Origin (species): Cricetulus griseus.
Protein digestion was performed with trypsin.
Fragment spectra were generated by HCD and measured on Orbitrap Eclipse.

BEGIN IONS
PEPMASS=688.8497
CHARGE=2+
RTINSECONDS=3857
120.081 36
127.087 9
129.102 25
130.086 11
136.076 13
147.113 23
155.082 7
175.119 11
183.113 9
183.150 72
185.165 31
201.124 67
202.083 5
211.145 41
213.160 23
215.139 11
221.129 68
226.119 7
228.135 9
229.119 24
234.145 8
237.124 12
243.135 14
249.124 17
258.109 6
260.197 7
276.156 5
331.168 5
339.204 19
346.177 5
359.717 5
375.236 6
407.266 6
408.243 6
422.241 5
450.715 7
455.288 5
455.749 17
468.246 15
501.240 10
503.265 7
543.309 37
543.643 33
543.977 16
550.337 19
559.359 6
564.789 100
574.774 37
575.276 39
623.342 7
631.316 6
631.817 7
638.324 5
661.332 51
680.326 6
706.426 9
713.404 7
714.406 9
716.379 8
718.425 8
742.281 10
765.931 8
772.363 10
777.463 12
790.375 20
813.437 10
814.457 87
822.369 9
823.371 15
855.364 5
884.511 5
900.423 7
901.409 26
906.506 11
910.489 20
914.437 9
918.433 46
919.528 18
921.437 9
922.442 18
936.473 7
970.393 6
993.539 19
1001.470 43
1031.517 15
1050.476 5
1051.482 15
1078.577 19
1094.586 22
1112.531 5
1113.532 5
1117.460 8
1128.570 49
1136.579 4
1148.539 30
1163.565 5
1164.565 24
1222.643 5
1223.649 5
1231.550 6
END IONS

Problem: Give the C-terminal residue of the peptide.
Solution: K (lysine).

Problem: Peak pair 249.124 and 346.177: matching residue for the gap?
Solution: A residue mass of 97.053, that of proline (P), matches the observed gap of 97.053.

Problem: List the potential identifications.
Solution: TFPIQEPSGWSK 99%

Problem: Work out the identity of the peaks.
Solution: 147.113: y1 | 234.145: y2 | 661.332: y6 | 331.168: y6^2 | 790.375: y7 | 918.433: y8 | 1031.517: y9 | 1128.570: y10 | 564.789: y10^2 | 638.324: y11^2 | 249.124: b2 | 346.177: b3 | 129.102: y1-H2O | 130.086: y1-NH3 | 772.363: y7-H2O | 900.423: y8-H2O | 901.409: y8-NH3 | 450.715: y8-H2O^2 | 221.129: a2 | 339.204: int PIQ | 468.246: int PIQE | 120.081: F immonium
Likely also present: AGVPLPPNLKPAPPPTIEEK, 3+, precursor 689.06. Ions: 228.135: b3 | 276.156: y2 | 716.379: y6 | 813.437: y7 | 910.489: y8 | 1078.577: y10